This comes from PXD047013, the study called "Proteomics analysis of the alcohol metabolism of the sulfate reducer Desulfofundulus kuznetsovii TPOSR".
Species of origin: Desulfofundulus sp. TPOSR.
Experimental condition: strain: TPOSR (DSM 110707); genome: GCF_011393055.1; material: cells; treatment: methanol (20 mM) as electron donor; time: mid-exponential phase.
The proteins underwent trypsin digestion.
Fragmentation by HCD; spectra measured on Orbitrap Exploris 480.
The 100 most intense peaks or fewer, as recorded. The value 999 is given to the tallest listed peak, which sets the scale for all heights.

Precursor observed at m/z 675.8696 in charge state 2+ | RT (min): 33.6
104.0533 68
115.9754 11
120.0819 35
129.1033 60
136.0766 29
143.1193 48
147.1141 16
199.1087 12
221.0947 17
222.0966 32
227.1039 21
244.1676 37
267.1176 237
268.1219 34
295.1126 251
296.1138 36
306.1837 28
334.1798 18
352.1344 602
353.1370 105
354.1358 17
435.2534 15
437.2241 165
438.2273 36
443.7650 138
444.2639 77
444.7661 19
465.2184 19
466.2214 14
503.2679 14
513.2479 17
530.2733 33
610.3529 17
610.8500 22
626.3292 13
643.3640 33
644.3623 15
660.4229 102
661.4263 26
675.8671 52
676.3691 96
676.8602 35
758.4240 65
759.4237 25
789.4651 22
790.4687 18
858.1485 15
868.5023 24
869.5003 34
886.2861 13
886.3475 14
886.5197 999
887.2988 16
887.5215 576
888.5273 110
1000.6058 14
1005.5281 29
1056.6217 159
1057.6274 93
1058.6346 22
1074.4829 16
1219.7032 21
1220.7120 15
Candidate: MYGIPEFRLPK
How sure: confident
Next best: none
Formula: C64H99N15O15S; Share of listed intensity explained: 89%; Bonds covered: 8 of 10; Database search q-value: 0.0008; Observed mass: 1349.725 Da; Termini: one end was not made by the enzyme; Order not shown by the fragments: F7-L9
Assignments:
147.1141 y1
244.1676 y2
660.4229 y5
789.4651 y6
886.5197 y7
443.7650 y7++
1056.6217 y9
1219.7032 y10
610.3529 y10++
295.1126 b2
352.1344 b3
465.2184 b4
129.1033 y1-H2O
868.5023 y7-H2O
869.5003 y7-NH3
435.2534 y7-NH3++
267.1176 a2
437.2241 a4
675.8671 precursor++
199.1087 int. PE-CO
221.0947 int. YG
227.1039 int. PE
334.1798 int. YGI
530.2733 int. PEFR
643.3640 int. PEFRL
104.0533 imm(M)
120.0819 imm(F)
136.0766 imm(Y)
268.1219 a2 13C
296.1138 b2 13C
353.1370 b3 13C
438.2273 a4 13C
444.2639 y7++ 13C
444.7661 y7++ 13C2
610.8500 y10++ 13C
644.3623 int. PEFRL 13C
661.4263 y5 13C
790.4687 y6 13C
887.5215 y7 13C
888.5273 y7 13C2
1057.6274 y9 13C
1058.6346 y9 13C2
1220.7120 y10 13C